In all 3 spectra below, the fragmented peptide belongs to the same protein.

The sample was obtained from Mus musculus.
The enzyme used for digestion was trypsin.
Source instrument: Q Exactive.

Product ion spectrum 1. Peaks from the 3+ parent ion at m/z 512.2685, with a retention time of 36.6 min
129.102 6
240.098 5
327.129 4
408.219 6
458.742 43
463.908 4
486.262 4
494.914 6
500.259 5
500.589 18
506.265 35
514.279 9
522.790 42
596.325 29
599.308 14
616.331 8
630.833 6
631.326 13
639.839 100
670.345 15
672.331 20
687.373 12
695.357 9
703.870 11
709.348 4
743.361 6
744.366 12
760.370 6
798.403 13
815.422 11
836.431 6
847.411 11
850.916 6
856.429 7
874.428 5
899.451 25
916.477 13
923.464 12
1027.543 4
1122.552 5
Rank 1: QQSFKTQAGMRPR - very high
Peak labels: 240.098 -> b2-NH3; 327.129 -> b3-NH3; 408.219 -> y7++; 458.742 -> y8++; 506.265 -> precursor-H2O+++; 514.279 -> y9-NH3++; 522.790 -> y9++; 596.325 -> y10++; 599.308 -> y5-NH3; 616.331 -> y5; 630.833 -> y11-H2O++; 631.326 -> y11-NH3++; 639.839 -> y11++; 670.345 -> y6-NH3; 672.331 -> b12-NH3++; 687.373 -> y6; 695.357 -> y12-NH3++; 703.870 -> y12++; 798.403 -> y7-NH3; 899.451 -> y8-NH3; 916.477 -> y8; 1027.543 -> y9-NH3

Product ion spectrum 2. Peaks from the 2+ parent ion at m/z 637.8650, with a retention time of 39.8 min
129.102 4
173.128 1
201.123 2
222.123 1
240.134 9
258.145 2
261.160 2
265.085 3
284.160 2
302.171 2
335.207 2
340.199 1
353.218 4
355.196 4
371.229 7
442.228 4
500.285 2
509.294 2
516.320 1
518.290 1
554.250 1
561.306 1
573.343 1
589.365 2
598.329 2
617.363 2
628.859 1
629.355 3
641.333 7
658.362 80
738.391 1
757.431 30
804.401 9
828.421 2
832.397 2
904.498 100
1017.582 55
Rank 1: EKIFVPNKGSR - very high
Peak labels: 240.134 -> b2-H2O; 258.145 -> b2; 261.160 -> internal IF; 340.199 -> internal PNK; 353.218 -> b3-H2O; 371.229 -> b3; 500.285 -> b4-H2O; 509.294 -> y9++; 518.290 -> b4; 561.306 -> y5; 573.343 -> y10++; 617.363 -> b5; 628.859 -> precursor-H2O++; 629.355 -> precursor-NH3++; 641.333 -> y6-NH3; 658.362 -> y6; 757.431 -> y7; 904.498 -> y8; 1017.582 -> y9

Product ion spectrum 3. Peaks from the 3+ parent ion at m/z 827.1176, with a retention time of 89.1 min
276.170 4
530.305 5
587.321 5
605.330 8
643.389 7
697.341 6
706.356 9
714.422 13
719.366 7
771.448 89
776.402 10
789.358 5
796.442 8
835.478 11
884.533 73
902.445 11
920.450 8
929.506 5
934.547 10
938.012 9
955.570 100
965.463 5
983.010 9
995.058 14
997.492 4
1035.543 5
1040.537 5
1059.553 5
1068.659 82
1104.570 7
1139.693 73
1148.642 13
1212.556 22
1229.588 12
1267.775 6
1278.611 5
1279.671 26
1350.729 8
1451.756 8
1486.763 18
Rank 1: SEFKLNTYNDKALALGALQNIR - very high
Peak labels: 276.170 -> internal FK; 530.305 -> y4; 587.321 -> b5-H2O; 605.330 -> b5; 643.389 -> y5; 697.341 -> b12-H2O++; 714.422 -> y6; 719.366 -> b6; 771.448 -> y7; 884.533 -> y8; 929.506 -> y17-NH3++; 938.012 -> y17++; 955.570 -> y9; 1068.659 -> y10; 1139.693 -> y11; 1212.556 -> b10; 1267.775 -> y12

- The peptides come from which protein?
  Collagen alpha-1(XII) chain (Col12a1, Q60847).